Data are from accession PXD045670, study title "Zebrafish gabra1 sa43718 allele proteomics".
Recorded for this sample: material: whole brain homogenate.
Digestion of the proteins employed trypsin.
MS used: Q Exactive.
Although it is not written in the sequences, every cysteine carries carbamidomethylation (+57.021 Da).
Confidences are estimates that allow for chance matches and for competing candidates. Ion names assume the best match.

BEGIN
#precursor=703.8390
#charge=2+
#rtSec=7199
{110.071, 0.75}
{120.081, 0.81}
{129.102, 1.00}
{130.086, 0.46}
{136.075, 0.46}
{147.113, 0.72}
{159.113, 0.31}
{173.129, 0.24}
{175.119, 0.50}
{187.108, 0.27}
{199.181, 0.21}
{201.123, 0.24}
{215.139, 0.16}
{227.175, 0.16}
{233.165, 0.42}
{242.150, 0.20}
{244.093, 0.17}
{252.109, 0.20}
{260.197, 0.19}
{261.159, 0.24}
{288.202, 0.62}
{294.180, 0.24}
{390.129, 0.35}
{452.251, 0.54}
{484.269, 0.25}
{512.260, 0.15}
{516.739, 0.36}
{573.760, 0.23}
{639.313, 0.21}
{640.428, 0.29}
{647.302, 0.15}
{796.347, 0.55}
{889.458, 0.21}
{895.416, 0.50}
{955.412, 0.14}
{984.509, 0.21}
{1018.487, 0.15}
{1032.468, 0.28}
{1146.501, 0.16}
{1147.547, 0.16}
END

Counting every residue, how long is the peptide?
Number of residues: 12.

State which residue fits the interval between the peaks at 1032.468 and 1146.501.
The interval measures 114.033 and matches asparagine (N), residue mass 114.043.

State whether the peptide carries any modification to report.
No reportable modification.

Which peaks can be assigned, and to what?
y1 147.11, y2 294.18, y4 452.25, y7 796.35, y8 895.42, y9 1032.47, y9^2 516.74, y10 1146.50, y10^2 573.76, y11^2 647.30, b2 261.16, b4 512.26, b8 955.41, y1-H2O 129.10, y1-NH3 130.09, a2 233.17, NH internal 252.11, imm. H 110.07, imm. F 120.08

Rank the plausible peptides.
* LFNHVNDDTGFK [99%]

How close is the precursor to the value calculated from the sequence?
The calculated m/z equals 703.8386; accordingly, the error equals +0.6 ppm.